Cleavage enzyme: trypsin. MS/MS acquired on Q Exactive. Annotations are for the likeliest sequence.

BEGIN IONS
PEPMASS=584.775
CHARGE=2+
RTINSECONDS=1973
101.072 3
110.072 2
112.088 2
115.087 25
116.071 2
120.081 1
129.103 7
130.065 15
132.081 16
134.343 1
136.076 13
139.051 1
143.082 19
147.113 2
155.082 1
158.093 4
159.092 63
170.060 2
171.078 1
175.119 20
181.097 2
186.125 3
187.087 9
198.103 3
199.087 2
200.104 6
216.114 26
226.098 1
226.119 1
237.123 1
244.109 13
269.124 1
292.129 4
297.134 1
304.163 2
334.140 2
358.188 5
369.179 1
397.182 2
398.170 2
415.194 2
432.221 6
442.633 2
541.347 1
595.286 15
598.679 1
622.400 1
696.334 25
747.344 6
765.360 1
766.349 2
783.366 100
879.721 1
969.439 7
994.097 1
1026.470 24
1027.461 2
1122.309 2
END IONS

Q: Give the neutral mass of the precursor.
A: With 1.00728 as the proton mass, (m/z − 1.00728) × 2 = 1167.535 Da.

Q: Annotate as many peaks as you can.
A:
mz,ion
175.12,y1
304.16,y2
432.22,y3
595.29,y4
696.33,y5
783.37,y6
969.44,y7
1026.47,y8
143.08,b2
200.10,b3
158.09,y1-NH3
415.19,y3-NH3
765.36,y6-H2O
115.09,a2
216.11,internal GW-CO
244.11,internal GW
292.13,internal YQ
101.07,imm(Q)
112.09,imm(R-NH3)
136.08,imm(Y)
159.09,imm(W)

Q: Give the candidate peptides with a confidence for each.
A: AAGWSTYQER
Chance of being right: 99%

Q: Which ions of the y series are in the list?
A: y1, y2, y3, y4, y5, y6, y7 and y8.

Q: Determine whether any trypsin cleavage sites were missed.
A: None present.

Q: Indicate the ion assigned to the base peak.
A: Assignment for m/z 783.366: y6, i.e. the last 6 residues (STYQER), charge 1+.

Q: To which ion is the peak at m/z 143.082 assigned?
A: The peak at m/z 143.082 is assigned to b2, which represents the first 2 residues (AA), charge 1+.